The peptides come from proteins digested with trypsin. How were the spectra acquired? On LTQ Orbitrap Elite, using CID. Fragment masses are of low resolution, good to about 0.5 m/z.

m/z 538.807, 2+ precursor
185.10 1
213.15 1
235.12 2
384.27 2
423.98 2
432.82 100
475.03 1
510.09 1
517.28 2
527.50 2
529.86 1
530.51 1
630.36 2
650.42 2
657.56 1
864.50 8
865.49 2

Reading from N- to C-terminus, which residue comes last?
R = arginine.

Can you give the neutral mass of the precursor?
A neutral mass of 1075.599 Da follows from (m/z − 1.00728) × 2.

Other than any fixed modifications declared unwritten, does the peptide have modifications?
No.

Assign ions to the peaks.
y5 630.36
y7 864.50
y7^2 432.82
y7 13C 865.49

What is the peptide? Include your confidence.
VIPHINMPR
Chance of being right: 0.99

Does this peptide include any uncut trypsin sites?
No, none.

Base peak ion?
That's y7^2 at m/z 432.82, in other words the last 7 residues (PHINMPR), charge 2+.

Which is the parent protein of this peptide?
Sulfur oxidation c-type cytochrome SoxX (BAE27_09490, A0A1E7YLZ6), residues 98 to 106.

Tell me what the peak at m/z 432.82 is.
The signal at m/z 432.82 is annotated y7^2: the last 7 residues (PHINMPR), charge 2+.